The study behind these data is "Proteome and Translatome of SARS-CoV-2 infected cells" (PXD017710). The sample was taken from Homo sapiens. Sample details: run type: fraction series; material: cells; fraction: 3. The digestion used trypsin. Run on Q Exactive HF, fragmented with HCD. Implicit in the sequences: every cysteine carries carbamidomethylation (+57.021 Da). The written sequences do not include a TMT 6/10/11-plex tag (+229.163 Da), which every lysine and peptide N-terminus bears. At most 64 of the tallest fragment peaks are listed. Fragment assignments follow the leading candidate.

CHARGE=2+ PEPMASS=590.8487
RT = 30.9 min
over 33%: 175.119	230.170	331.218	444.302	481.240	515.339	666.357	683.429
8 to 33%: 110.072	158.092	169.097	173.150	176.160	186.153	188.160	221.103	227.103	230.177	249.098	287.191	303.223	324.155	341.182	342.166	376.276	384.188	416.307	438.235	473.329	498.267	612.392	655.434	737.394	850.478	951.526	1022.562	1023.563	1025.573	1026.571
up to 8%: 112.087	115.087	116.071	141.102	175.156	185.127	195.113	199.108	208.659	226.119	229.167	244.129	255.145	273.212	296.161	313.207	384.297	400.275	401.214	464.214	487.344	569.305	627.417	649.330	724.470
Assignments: {"imm R-NH3": 112.09, "AP-CO internal": 141.10, "y1-NH3": 158.09, "AP internal": 169.10, "y1": 175.12, "LA internal": 185.13, "PP internal": 195.11, "PE-CO internal": 199.11, "PE internal": 227.10, "cleaved tag": 230.17, "a1": 303.22, "PPE internal": 324.16, "b1": 331.22, "y3-NH3": 384.19, "y3": 401.21, "a2": 416.31, "b2": 444.30, "y4-NH3": 481.24, "a3": 487.34, "y4": 498.27, "b3": 515.34, "y5": 569.31, "b4": 612.39, "y6-NH3": 649.33, "a5": 655.43, "y6": 666.36, "b5": 683.43, "y7": 737.39, "y8": 850.48}
Interpretation: TLAPAPPER [confident]
PTMs: only the fixed ones; Chemical formula: C50[13C]4H90N13[15N]O15; Calculated monoisotopic mass: 1179.6815 Da; Explained intensity: 65%; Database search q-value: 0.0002; Protein match: Isoform 4 of Treacle protein (TCOF1, Q13428-4); Residues: 964-972; Neutral mass: 1179.683 Da